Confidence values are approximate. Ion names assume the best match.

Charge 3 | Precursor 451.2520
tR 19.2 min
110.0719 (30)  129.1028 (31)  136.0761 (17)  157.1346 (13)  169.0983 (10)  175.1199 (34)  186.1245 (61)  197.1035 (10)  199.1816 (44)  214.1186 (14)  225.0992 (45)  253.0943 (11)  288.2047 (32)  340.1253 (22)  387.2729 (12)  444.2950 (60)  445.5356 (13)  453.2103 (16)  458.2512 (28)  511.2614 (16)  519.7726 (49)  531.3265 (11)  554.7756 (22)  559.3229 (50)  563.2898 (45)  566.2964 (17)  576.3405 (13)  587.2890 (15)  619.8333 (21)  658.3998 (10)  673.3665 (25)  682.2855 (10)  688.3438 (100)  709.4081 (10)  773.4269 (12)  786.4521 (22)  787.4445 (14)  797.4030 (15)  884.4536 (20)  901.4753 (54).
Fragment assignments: y1 +R 175.1199; y2 +L 288.2047; y3 +V 387.2729; y4 +G 444.2950; y5 +D 559.3229; y6 +N 673.3665; y7 +L 786.4521; y8 +D 901.4753; y9^2+ +H 519.7726; y10^2+ +S 563.2898; y11^2+ +I 619.8333; b5 566.2964; y8-NH3 884.4536; y9-NH3^2+ 511.2614; y10-NH3^2+ 554.7756; a2 199.1816; int(SH-CO) 197.1035; int(SH) 225.0992; int(HD) 253.0943; int(SHD) 340.1253; int(ISHD) 453.2103; H immonium 110.0719
Putative peptide: IISHDLNDGVLR
Confidence in the match: secure
PTMs: none
Formula: C58H98N18O19
Calculated monoisotopic mass: 1350.7256 Da
Mass error: +6.4 ppm
Explained intensity: 62%
From protein: Alanyl-tRNA synthetase family protein, putative (DVU_2642, Q728G1)
Location: 127-138
Organism: Nitratidesulfovibrio vulgaris
Order taken from the database: none

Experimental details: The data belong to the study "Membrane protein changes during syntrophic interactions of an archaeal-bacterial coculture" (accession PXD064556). The study covers Nitratidesulfovibrio vulgaris str. Hildenborough and Methanococcus maripaludis S2. Sample conditions: material: whole cells; medium: CCMA medium, anaerobic, 37 °C; time: stationary phase. Digest: trypsin. The instrument in this experiment was Orbitrap Exploris 480; ions were fragmented by HCD.